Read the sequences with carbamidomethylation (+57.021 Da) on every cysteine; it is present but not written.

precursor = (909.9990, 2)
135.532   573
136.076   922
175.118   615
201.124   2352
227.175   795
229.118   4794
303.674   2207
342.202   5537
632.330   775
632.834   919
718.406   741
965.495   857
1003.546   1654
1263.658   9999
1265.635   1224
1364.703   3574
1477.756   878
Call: DILLTPYGLDESLLTR
Certainty: very likely
Modifications: none
Elemental formula: C82H135N19O27
Calculated mass: 1817.9775 Da
Intensity explained: 85%
Residues the ladder does not order: D1-I2, P6-Y7, G8-D10, E11-T15
Marked peaks:
135.532   573 <none>
136.076   922 <Imm-Y>
175.118   615 <y1>
201.124   2352 <a2>
227.175   795 <IL internal>
229.118   4794 <b2>
303.674   2207 <none>
342.202   5537 <b3>
632.330   775 <y11++>
632.834   919 <y11++ isotope>
718.406   741 <y6>
965.495   857 <none>
1003.546   1654 <y9>
1263.658   9999 <y11>
1265.635   1224 <none>
1364.703   3574 <y12>
1477.756   878 <none>

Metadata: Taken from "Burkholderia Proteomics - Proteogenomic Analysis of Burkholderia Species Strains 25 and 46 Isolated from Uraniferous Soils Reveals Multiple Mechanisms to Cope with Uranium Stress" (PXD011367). Sample: Burkholderia sp. H5.7(2011). Experimental condition: strain: SRS-46; genome: SAMN08567954; material: cells; treatment: uranyl nitrate; dose: 1000 µM uranium; time: 1 day; medium: 4 M medium with 0.04% yeast extract. Digest: trypsin. Instrument for these spectra: Q Exactive.